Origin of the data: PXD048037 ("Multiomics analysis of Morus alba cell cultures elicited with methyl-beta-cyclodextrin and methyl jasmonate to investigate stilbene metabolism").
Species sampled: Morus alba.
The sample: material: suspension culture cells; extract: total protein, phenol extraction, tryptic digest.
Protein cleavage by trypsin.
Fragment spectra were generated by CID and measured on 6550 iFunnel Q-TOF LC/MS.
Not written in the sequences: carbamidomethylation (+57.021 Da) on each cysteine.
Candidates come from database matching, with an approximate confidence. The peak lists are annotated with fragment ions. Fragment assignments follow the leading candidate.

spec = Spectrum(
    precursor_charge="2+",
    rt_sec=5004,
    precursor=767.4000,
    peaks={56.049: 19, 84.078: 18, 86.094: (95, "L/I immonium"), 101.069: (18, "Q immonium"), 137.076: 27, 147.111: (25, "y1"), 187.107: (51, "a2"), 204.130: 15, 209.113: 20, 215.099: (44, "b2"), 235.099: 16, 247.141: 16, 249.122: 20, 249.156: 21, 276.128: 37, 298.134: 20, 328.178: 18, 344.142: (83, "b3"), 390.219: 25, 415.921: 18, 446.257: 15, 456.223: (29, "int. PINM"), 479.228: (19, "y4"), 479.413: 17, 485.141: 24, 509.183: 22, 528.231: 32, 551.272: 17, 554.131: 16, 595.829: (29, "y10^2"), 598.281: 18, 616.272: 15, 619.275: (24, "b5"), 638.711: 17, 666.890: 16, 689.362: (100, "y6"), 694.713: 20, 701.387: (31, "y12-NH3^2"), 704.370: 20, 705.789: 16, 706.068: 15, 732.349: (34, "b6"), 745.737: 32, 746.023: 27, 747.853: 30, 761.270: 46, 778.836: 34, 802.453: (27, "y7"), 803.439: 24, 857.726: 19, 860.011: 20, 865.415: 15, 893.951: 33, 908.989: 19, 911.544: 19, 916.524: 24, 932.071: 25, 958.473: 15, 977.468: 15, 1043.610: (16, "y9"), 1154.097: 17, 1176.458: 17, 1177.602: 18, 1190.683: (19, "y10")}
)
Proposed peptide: DVEFQLIPINMSK - high
Chemical formula: C69H112N16O21S; Theoretical neutral mass: 1532.7909 Da; Precursor mass error: -3.5 ppm; Explained intensity: 39%; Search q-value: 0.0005; Neutral mass: 1532.785 Da; Stretches of unproven order: D1-V2, P8-I9, N10-S12